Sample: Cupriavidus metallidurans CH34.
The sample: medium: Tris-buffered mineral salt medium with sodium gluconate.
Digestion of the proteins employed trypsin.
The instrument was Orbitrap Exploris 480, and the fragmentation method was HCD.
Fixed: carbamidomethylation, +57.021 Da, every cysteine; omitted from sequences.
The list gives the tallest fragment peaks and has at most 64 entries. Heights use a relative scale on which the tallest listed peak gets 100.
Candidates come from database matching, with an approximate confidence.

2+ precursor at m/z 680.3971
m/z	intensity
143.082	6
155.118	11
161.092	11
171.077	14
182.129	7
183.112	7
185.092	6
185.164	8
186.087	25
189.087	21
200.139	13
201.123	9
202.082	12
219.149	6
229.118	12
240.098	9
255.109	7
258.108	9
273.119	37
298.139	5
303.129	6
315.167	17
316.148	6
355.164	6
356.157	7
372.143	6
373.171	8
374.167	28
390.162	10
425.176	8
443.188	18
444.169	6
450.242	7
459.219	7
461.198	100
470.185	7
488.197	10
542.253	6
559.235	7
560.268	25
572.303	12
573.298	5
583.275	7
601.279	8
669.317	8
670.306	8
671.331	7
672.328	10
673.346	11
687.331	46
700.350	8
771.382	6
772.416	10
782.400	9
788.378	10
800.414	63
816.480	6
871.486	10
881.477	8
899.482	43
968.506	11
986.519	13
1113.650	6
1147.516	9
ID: VFPSLTVLENLK (confidence 0.60)
Measured neutral mass: 1358.780 Da
Fragment annotation:
| m/z | ion |
|---|---|
| 219.149 | a2 |
| 816.480 | y7 |
| 1113.650 | y10 |